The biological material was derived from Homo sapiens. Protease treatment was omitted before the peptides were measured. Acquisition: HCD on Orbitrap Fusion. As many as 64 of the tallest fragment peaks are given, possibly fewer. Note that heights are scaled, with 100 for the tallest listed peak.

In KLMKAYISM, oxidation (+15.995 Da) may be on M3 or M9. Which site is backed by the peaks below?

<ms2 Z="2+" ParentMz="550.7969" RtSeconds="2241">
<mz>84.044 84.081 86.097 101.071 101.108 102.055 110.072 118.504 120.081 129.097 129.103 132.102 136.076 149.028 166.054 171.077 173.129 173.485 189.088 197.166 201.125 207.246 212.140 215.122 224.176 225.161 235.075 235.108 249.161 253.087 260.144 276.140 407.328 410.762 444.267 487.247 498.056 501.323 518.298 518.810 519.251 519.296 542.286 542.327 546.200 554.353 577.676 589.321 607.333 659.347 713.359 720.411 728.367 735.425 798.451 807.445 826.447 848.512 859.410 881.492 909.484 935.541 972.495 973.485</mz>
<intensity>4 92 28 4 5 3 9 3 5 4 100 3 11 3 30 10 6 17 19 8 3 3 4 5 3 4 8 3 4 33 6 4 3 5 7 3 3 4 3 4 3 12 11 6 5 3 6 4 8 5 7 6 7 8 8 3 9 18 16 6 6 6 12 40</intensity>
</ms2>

M9 is the site: KLMKAYISM[+15.9949]. The assignment to M9 agrees with y1+ at 166.054, y2+ at 253.087 and b7+ at 848.512, while the assignment to M3 does not.

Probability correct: 99%
Ion assignments:
y1+: 166.05
y2+: 253.09
y6+: 728.37
y7+: 859.41
y8+: 972.50
b4+: 501.32
b6+: 735.43
b7+: 848.51
b8+: 935.54
y1-CH4SO+: 102.06
y2-CH4SO+: 189.09
y2-H2O+: 235.08
b2-H2O+: 224.18
b2-NH3+: 225.16
b5-H2O+: 554.35
a1+: 101.11
precursor-NH3++: 542.29
int LMKA: 444.27
immonium K-NH3: 84.08
immonium L/I: 86.10
immonium Y: 136.08